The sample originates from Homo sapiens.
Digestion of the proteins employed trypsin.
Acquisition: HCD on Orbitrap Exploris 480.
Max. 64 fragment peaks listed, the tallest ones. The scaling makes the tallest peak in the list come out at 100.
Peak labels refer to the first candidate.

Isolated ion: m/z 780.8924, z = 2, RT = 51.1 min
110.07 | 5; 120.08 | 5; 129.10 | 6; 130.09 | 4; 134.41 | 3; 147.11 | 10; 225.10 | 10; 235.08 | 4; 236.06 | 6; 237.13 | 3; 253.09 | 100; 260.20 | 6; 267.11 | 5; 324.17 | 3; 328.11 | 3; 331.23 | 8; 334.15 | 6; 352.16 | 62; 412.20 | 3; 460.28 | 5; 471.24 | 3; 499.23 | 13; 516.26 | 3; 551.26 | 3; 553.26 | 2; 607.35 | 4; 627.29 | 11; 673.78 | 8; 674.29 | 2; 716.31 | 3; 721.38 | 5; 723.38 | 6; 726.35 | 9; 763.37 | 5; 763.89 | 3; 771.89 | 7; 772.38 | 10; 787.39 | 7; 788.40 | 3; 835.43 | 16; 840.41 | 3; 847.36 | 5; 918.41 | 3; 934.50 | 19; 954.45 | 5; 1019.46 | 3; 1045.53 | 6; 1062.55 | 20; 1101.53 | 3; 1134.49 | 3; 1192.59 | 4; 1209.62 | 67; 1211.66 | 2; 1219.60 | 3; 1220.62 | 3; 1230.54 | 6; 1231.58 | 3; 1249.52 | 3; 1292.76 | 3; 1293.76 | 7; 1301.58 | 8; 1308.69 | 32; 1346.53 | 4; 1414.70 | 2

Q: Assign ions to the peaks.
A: 147.11 = y1; 260.20 = y2; 331.23 = y3; 460.28 = y4; 721.38 = y6; 835.43 = y7; 934.50 = y8; 1062.55 = y9; 1209.62 = y10; 1308.69 = y11; 723.38 = y12++; 253.09 = b2; 352.16 = b3; 499.23 = b4; 627.29 = b5; 726.35 = b6; 954.45 = b8; 551.26 = b9++; 1230.54 = b10; 1301.58 = b11; 129.10 = y1-H2O; 130.09 = y1-NH3; 1045.53 = y9-NH3; 1192.59 = y10-NH3; 235.08 = b2-H2O; 334.15 = b3-H2O; 225.10 = a2; 324.17 = a3; 771.89 = prec-H2O++; 772.38 = prec-NH3++; 237.13 = HV internal; 110.07 = imm(H); 120.08 = imm(F)

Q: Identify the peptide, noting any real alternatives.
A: DHVFQVNNFEALK
Conf.: 99%

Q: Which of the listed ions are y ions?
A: y1, y2, y3, y4, y6, y7, y8, y9, y10, y11 and y12.

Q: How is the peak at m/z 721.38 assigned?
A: m/z 721.38 is y6: the last 6 residues (NFEALK), charge 1+.

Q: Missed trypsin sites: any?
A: Zero missed sites.